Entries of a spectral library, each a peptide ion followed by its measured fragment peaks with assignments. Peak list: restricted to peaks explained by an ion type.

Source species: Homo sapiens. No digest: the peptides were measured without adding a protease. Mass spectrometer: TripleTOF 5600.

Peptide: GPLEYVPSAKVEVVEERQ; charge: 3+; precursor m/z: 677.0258
127.087 100 a2
268.169 30 b3
340.191 25 internal-PLE
432.223 64 y3
544.242 28 y4-NH3
561.273 28 y4
642.312 30 y5-H2O
660.336 69 y5
816.938 47 y14²⁺
881.462 49 y15²⁺
888.438 76 y7
938.012 25 y16²⁺
987.498 25 y8
1370.734 83 y12
1469.776 42 y13
1632.828 44 y14
Conf.: secure, 99%

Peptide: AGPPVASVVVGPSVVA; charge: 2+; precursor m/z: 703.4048
323.177 56 b4
422.247 73 b5
493.284 50 b6
529.293 53 y6
580.319 16 b7
628.355 25 y7
661.375 50 b8-H2O
679.374 59 b8
778.453 62 b9
877.513 100 b10
934.536 55 b11
1100.618 29 b13-H2O
1118.601 24 b13
1199.699 20 b14-H2O
1217.702 30 b14
Conf.: secure, 99%